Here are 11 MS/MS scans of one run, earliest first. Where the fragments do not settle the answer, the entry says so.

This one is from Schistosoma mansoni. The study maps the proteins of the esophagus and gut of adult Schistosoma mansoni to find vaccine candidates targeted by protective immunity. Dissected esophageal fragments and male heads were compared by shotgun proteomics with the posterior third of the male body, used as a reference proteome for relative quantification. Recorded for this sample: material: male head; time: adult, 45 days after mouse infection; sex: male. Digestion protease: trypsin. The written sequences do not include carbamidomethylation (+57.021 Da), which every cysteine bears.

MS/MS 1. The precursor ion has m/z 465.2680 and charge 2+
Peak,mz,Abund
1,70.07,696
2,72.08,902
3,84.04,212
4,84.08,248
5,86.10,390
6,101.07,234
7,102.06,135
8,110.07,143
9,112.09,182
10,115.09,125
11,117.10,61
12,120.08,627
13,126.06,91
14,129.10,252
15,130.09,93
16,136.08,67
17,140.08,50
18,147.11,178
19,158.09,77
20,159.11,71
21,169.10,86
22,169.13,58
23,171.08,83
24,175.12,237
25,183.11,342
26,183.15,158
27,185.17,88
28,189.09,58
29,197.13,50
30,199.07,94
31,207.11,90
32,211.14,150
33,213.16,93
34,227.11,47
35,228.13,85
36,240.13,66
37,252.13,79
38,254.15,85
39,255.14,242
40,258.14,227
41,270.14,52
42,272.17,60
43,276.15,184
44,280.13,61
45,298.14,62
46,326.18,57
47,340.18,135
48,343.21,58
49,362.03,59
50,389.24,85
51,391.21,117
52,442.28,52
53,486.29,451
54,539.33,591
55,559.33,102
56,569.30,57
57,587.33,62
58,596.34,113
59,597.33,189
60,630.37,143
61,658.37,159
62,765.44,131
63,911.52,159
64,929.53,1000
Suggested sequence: FSRPVAPR [99%]
Formula: C42H68N14O10 | Error: -3.0 ppm
Identified fragments: prec (929.53) | Imm-V (72.08) | Imm-P (70.07) | Imm-F (120.08) | y5 (539.33) | y2-NH3 (255.14) | y1 (175.12) | Imm-R-NH3 (112.09) | b6 (658.37) | a6 (630.37) | y7-NH3 (765.44) | b3 (391.21) | a5 (559.33) | a2 (207.11) | y1-NH3 (158.09) | b5 (587.33) | y2 (272.17) | y3 (343.21) | y3-NH3 (326.18) | y4 (442.28)

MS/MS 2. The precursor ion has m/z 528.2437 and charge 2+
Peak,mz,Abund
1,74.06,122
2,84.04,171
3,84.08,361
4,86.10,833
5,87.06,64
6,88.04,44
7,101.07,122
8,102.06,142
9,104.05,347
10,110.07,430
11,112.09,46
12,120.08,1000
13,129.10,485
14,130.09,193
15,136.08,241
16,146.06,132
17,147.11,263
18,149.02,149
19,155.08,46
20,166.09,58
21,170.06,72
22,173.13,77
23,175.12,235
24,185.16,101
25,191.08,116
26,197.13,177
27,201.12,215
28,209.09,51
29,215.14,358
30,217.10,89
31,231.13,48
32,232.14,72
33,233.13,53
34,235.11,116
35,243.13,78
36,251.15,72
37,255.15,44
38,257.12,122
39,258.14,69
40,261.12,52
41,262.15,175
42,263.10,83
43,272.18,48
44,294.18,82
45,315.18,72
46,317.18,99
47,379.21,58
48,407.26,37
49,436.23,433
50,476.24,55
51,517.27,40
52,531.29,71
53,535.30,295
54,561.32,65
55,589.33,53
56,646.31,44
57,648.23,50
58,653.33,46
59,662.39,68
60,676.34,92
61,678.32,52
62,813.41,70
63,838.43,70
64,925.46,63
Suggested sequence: FDFDGAQQK [99%]
Formula: C47H66N12O16 | Error: +0.8 ppm
Identified fragments: Imm-F (120.08) | y1-H2O (129.10) | Imm-K-NH3 (84.08) | y1 (147.11) | y1-NH3 (130.09) | Imm-Q-NH3 (84.04) | Imm-Q (101.07) | a2 (235.11) | b2 (263.10) | y5 (531.29) | y2-NH3 (258.14) | y6 (646.31) | Imm-D (88.04)

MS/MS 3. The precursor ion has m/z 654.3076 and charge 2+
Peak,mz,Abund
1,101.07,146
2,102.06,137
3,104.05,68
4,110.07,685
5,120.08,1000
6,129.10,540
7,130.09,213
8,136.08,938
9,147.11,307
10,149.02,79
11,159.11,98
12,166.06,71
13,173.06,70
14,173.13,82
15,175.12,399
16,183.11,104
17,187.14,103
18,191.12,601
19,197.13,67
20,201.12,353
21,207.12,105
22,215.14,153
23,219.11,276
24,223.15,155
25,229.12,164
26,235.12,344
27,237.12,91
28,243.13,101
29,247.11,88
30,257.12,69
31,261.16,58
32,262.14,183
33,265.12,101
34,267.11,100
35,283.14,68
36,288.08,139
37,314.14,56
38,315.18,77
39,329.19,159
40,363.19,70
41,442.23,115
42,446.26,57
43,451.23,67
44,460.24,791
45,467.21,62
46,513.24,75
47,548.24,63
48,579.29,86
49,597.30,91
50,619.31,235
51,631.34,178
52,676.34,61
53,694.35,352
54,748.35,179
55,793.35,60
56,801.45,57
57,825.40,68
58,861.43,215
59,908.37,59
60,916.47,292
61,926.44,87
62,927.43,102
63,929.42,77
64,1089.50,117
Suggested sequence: AFYTMPHPTDK [99%]
Formula: C60H86N14O17S | Error: -0.7 ppm
Identified fragments: Imm-F (120.08) | Imm-Y (136.08) | y4 (460.24) | Imm-H (110.07) | a2 (191.12) | y1-H2O (129.10) | y6 (694.35) | internal-PH (235.12) | y1 (147.11) | b2 (219.11) | y1-NH3 (130.09) | y2 (262.14) | y9 (1089.50) | y4-H2O (442.23) | internal-PH-CO (207.12) | internal-YT (265.12) | internal-YT-CO (237.12) | y5 (597.30) | internal-YT-H2O (247.11) | y8 (926.44) | y5-H2O (579.29) | y3 (363.19) | Imm-M (104.05) | y7 (825.40) | internal-PHPTD (548.24) | internal-TMPH (467.21) | y6-H2O (676.34) | internal-PTD (314.14)

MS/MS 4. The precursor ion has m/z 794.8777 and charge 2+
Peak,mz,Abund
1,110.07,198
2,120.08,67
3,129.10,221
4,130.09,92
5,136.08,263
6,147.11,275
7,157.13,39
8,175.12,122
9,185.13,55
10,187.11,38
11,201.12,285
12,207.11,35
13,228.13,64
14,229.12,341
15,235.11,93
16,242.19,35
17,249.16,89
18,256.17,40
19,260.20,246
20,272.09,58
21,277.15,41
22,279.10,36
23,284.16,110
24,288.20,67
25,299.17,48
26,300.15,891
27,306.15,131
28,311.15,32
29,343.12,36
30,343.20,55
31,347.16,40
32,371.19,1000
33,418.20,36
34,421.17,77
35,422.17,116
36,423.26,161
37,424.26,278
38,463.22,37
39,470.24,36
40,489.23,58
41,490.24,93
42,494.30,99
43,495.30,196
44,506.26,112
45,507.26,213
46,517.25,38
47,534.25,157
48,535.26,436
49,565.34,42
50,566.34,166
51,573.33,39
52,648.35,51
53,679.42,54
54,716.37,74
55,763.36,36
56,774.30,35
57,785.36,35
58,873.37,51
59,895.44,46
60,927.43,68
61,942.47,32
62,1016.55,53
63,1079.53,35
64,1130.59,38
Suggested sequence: DSSAFEHVFVGEHK [90%]
Formula: C71H101N19O23 | Error: +5.7 ppm
Identified fragments: y1 (147.11) | y1-H2O (129.10) | Imm-H (110.07) | y1-NH3 (130.09) | y6 (716.37) | Imm-F (120.08) | b3-H2O (272.09) | b8 (873.37) | b4-H2O (343.12) | y4 (470.24) | b7 (774.30)

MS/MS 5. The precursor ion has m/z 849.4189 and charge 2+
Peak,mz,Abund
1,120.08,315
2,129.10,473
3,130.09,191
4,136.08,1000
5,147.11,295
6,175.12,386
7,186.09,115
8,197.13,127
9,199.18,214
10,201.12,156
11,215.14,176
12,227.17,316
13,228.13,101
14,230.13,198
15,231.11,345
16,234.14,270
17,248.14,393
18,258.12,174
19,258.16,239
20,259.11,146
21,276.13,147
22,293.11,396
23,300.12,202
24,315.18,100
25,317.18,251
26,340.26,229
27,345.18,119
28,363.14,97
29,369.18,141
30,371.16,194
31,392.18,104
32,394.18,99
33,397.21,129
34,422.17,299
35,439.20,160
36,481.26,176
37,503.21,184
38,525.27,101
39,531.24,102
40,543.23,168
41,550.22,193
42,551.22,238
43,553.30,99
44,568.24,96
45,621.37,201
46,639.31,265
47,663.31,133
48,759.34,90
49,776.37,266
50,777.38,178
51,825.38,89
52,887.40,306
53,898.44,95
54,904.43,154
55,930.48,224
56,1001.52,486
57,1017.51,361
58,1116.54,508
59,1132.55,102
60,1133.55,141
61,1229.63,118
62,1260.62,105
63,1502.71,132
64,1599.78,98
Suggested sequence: QFYEIIQHNYQSK [99%]
Formula: C78H112N20O23 | Error: +1.4 ppm
Identified fragments: Imm-Y (136.08) | y1-H2O (129.10) | internal-YE (293.11) | a2 (248.14) | y8 (1017.51) | internal-II (227.17) | Imm-F (120.08) | y7-NH3 (887.40) | b3-NH3 (422.17) | y1 (147.11) | y2 (234.14) | y6 (776.37) | y5 (639.31) | b4-NH3 (551.22) | internal-II-CO (199.18) | b4-H2O (550.22) | y1-NH3 (130.09) | b6-NH3 (777.38) | b2-H2O (258.12) | internal-QHNY (543.23) | b3 (439.20) | y7 (904.43) | b2-NH3 (259.11) | b5-H2O (663.31) | y3-NH3 (345.18) | y4 (525.27) | b4 (568.24) | y6-NH3 (759.34)

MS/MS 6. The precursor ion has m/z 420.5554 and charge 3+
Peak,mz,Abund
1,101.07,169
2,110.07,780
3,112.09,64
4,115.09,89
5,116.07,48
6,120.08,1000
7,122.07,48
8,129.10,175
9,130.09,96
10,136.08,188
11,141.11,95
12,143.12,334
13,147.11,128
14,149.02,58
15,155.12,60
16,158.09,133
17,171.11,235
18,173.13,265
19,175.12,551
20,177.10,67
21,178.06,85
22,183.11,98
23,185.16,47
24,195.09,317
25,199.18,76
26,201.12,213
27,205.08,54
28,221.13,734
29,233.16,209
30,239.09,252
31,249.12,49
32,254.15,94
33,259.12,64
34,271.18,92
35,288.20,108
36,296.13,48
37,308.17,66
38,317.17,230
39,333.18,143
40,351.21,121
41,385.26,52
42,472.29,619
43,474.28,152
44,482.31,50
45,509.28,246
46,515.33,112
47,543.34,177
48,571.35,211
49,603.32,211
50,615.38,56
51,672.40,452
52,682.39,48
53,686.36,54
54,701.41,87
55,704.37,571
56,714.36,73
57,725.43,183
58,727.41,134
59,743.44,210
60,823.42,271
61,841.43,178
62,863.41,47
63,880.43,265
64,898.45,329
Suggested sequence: TFIGHTEWIR [99%]
Formula: C59H86N16O15 | Error: -1.2 ppm
Identified fragments: Imm-F (120.08) | Imm-H (110.07) | a2 (221.13) | y5 (704.37) | y1 (175.12) | internal-IG-CO (143.12) | y7 (898.45) | internal-GH (195.09) | y6-H2O (823.42) | internal-IG (171.11) | y4 (603.32) | y6 (841.43) | y3 (474.28) | y1-NH3 (158.09) | y2 (288.20) | y2-NH3 (271.18) | internal-IGH (308.17) | Imm-R-NH3 (112.09) | y5-H2O (686.36) | b2 (249.12) | internal-GHT (296.13)

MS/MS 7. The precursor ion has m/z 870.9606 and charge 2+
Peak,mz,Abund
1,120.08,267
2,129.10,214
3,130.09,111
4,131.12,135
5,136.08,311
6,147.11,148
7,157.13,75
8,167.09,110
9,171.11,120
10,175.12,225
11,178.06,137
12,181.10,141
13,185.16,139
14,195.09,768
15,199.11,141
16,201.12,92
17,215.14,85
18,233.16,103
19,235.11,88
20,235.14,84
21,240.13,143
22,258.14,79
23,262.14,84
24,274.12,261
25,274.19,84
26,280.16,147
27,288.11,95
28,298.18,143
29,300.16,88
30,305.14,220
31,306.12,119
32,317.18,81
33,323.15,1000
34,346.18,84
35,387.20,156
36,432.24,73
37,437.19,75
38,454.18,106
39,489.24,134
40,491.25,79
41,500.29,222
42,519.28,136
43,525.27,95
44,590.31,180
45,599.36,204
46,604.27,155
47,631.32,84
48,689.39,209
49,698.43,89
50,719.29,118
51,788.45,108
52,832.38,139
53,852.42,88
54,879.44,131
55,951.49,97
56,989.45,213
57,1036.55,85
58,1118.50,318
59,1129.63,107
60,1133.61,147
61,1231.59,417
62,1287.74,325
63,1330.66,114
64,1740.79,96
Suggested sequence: GHQMPAAFLVVASGLDK [99%]
Formula: C78H125N21O22S | Error: +2.2 ppm
Identified fragments: b3 (323.15) | b2 (195.09) | y13 (1287.74) | internal-PAAFL (500.29) | b3-H2O (305.14) | y1-H2O (129.10) | y7 (689.39) | internal-PAAFLV (599.36) | y6 (590.31) | internal-PAAF (387.20) | b6-H2O (604.27) | y1 (147.11) | b11-H2O (1133.61) | internal-PAA (240.13) | y5 (519.28) | b3-NH3 (306.12) | y1-NH3 (130.09) | a2 (167.09) | y8 (788.45) | b4 (454.18) | y2 (262.14) | internal-VAS (258.14) | y4 (432.24)

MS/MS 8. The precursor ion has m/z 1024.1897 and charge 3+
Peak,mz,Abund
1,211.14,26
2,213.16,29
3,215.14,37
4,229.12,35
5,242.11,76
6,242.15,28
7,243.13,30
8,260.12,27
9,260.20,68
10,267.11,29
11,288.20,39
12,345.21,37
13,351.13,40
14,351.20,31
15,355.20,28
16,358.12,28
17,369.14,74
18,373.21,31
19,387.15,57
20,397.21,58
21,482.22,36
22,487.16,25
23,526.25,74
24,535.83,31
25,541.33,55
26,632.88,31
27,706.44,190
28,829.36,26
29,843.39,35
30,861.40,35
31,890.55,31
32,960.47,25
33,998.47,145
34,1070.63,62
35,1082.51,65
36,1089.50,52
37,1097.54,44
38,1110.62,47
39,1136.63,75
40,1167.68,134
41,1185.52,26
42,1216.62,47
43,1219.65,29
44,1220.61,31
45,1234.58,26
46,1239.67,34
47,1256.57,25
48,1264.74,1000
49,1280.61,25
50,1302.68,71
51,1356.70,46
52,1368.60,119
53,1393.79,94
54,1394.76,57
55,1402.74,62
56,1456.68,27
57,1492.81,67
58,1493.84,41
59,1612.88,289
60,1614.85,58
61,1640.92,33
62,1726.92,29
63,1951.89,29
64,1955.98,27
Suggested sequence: ESSTIAEPGIEETSFVEPPPYLRPPLSK [60%]
Identified fragments: y11 (1264.74) | y10 (1167.68) | y12 (1393.79) | internal-PGIEE (526.25) | y9 (1070.63) | internal-EPGI (397.21) | b4-H2O (387.15) | y5 (541.33) | internal-STIA (373.21) | y11(2+) (632.88) | y9(2+) (535.83) | y15 (1726.92)

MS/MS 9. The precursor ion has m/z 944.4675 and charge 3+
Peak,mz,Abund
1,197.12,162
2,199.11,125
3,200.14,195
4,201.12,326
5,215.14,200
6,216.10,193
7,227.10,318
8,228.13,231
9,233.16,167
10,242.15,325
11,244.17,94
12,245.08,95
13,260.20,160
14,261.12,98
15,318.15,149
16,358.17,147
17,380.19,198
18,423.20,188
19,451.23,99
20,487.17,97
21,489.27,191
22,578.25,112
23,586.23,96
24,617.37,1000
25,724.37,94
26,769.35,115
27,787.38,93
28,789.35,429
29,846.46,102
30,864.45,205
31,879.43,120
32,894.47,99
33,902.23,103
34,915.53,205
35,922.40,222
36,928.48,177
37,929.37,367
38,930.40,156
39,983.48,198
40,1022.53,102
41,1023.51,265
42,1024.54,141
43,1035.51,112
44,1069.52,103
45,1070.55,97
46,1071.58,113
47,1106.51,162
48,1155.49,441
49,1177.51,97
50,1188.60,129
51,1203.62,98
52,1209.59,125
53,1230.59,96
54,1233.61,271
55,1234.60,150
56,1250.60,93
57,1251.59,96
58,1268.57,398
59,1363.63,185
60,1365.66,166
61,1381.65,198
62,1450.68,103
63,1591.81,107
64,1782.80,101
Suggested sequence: EIHPYECPEIISLNIEGGYPPYLK [90%]
Formula: C131H195N29O39S | Error: -2.9 ppm
Identified fragments: y5 (617.37) | b9 (1155.49) | b10 (1268.57) | b7 (929.37) | y11-NH3 (1233.61) | y9 (1023.51) | a2 (215.14) | b3 (380.19) | b11 (1381.65) | b11-H2O (1363.63) | y2 (260.20) | internal-GYP (318.15) | b6 (769.35) | b9(2+) (578.25) | b12-H2O (1450.68) | y8 (894.47)

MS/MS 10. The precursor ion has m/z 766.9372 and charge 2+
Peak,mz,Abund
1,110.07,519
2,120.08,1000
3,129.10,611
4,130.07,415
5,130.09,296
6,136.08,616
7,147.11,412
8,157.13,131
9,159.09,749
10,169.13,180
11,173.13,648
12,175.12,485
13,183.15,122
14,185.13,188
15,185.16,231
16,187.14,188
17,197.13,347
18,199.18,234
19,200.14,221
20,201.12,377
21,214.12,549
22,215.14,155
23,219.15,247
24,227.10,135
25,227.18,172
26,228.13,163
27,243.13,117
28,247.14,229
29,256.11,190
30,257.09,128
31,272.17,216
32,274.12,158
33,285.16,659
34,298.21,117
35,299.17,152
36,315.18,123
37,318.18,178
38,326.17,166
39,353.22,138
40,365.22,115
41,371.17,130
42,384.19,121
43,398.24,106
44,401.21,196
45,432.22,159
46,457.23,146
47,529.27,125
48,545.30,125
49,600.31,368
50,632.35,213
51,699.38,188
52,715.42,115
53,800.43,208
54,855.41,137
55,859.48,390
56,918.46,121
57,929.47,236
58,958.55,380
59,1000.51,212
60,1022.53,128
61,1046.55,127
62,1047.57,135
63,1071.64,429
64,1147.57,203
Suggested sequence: VNAILVNIFGGIM(ox)R [90%]
Formula: C69H117N19O18S | Error: +3.5 ppm
Identified fragments: Imm-F (120.08) | b3 (285.16) | b2 (214.12) | y1 (175.12) | y10-CH4SO (1071.64) | y8-CH4SO (859.48) | y9-CH4SO (958.55) | y6-CH4SO (632.35) | b4 (398.24)
Another precursor seems to contribute: WSLTGAMELLNGNK [z=2] - y1 (147.11) | b2 (274.12) | y3 (318.18) | y4 (432.22) | y5 (545.30) | y11 (1147.57)

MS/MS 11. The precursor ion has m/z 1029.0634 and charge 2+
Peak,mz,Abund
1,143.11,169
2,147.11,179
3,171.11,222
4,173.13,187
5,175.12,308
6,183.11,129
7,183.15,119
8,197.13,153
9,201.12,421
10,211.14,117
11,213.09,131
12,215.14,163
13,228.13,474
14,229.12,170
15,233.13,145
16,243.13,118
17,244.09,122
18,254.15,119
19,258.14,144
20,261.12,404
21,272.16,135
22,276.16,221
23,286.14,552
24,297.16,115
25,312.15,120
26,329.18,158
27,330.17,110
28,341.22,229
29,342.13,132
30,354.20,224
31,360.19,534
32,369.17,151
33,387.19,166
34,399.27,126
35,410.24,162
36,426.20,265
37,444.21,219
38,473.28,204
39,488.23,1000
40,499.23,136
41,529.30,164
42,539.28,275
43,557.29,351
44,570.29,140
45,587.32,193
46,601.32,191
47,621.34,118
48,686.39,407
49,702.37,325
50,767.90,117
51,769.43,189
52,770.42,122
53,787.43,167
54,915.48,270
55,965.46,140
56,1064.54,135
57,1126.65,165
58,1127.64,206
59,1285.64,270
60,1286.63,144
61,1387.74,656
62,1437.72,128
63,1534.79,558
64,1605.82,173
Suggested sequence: GIDITGLPYVINVTLPDEK [98%]
Formula: C94H153N21O30 | Error: +1.5 ppm
Identified fragments: y4 (488.23) | y12 (1387.74) | b3 (286.14) | internal-PYV (360.19) | internal-PYVINV (686.39) | b6 (557.29) | y6 (702.37) | b6-H2O (539.28) | y8 (915.48) | b2 (171.11) | y2 (276.16) | y10 (1127.64) | internal-LPYV (473.28) | internal-PYVIN (587.32) | y5 (601.32) | y1 (147.11) | internal-DITG (387.19) | a6 (529.30) | a3 (258.14) | internal-ITG (272.16) | internal-PDE (342.13) | y14-H2O(2+) (770.42) | internal-ITG-H2O (254.15) | internal-DIT (330.17)
Another precursor seems to contribute: INLIAPPLYVLTTQTMDR [z=2] - y1 (175.12) | b2 (228.13) | b3 (341.22) | y9 (1064.54) | y13 (1534.79) | y14 (1605.82)